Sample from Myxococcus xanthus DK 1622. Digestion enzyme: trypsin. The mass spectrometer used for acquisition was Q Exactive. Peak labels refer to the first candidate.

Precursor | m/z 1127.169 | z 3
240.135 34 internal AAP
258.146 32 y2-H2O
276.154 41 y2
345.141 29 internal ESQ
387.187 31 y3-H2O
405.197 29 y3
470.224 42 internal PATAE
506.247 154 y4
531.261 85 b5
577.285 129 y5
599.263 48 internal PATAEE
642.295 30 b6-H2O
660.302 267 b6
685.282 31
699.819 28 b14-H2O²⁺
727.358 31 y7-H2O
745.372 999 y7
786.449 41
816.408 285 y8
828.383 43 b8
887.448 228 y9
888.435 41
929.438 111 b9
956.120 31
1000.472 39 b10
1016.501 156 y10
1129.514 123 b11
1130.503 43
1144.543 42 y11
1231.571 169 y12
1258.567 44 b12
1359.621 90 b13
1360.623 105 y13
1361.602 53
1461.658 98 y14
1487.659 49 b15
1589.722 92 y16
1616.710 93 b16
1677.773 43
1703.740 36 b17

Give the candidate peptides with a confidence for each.
KAAEMEPATAEETGAESSGATESQEAAPAATEEK
Chance of being right: 99%
Other possibilities: none

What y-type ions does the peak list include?
y2, y3, y4, y5, y7, y8, y9, y10, y11, y12, y13, y14 and y16.

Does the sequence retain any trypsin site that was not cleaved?
missed=1; after K1.

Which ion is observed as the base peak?
The ion observed at m/z 745.372 is y7. It represents the last 7 residues (PAATEEK), charge 1+.

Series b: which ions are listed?
b5, b6, b8, b9, b10, b11, b12, b13, b15, b16 and b17.